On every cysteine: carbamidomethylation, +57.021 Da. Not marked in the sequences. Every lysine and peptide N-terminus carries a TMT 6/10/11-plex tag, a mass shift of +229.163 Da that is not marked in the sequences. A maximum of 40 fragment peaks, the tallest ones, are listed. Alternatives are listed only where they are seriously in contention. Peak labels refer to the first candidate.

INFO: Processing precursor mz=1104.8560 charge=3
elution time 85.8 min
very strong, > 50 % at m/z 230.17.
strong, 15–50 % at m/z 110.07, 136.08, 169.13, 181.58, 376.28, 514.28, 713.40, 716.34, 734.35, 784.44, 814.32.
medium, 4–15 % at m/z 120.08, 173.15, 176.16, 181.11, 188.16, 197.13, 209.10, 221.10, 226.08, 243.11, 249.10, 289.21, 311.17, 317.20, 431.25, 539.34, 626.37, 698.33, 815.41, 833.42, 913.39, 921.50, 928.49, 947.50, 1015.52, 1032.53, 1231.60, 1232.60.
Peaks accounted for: y_1 376.28, y_2 539.34, y_3 626.37, y_4 713.40, y_5 784.44, y_6 921.50, b_1 317.20, b_2 431.25, b_5 814.32, b_6 913.39, y_7-NH3 1032.53, b_3-H3PO4 514.28, b_5-H3PO4 716.34, b_6-H3PO4 815.41, b_7-H3PO4 928.49, b_8-H3PO4 1015.52, b_10-H3PO4 1231.60, a_1 289.21, internal PV-CO 169.13, internal HA-CO 181.11, internal PV 197.13, internal HA 209.10, internal NQ 243.11, internal PVN 311.17, imm H 110.07, imm F 120.08, imm Y 136.08, intact tag 230.17, b_10-H3PO4 isotope 1232.60
Hits:
1. SNT(ph)SDVLSSEPVNQGFYEQHASSYK (prob. 70%)
2. SNTS(ph)DVLSSEPVNQGFYEQHASSYK (prob. 25%)
The peaks do not settle the modification site.
Source protein: Probable ATP-dependent 6-phosphofructokinase (PF3D7_0915400, Q8I2Z8)
Precursor neutral mass: 3311.546 Da

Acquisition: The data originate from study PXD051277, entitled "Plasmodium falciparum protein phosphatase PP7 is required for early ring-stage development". Material from Plasmodium falciparum 3D7 was analysed. Conditions of this sample: strain: 3D7 DiCre PP7-HA:loxP; material: schizonts (saponin-lysed parasite pellet); medium: RPMI 1640 with Albumax II in human erythrocytes; extract: SMOAC phosphopeptide enrichment, basic reversed-phase fractionation; tmt channels: vehicle (DMSO) vs rapamycin-induced PP7 disruption, 5 each; fraction: fraction 4. Protein cleavage by trypsin. Acquisition: HCD on Orbitrap Eclipse.